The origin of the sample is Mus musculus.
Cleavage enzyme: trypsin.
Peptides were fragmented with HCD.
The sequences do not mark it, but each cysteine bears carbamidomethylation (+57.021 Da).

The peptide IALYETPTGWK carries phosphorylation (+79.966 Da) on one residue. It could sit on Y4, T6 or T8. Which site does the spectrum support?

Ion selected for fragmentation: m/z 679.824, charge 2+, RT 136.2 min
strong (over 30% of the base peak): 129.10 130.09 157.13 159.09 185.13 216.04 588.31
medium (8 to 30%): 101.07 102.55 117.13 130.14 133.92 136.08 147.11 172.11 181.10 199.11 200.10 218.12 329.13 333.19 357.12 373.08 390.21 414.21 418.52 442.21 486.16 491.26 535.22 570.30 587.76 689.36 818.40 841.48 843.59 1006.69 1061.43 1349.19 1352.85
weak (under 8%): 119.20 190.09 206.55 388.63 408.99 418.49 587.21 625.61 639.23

The modification lies on Y4, hence IALY[Phospho]ETPTGWK. y6 at 689.36 and y7 at 818.40 can be matched with the modification on Y4, but not with it on T6. The evidence from y5 at 588.31, y6 at 689.36 and y7 at 818.40 fits Y4 and not T8.

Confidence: 0.99
Interpreted peaks: 129.10 is y1-H2O | 130.09 is y1-NH3 | 136.08 is immonium Y | 147.11 is y1 | 157.13 is a2 | 159.09 is immonium W | 181.10 is TP-H2O internal | 185.13 is b2 | 199.11 is TP internal | 216.04 is immonium Y(ph) | 329.13 is LY[Phospho]-CO internal | 333.19 is y2 | 357.12 is LY[Phospho] internal | 373.08 is Y[Phospho]E internal | 390.21 is y3 | 442.21 is PTGW internal | 486.16 is LY[Phospho]E internal | 491.26 is y4 | 570.30 is y5-H2O | 587.21 is LY[Phospho]ET internal | 587.76 is y9++ | 588.31 is y5 | 689.36 is y6 | 818.40 is y7 | 1061.43 is y8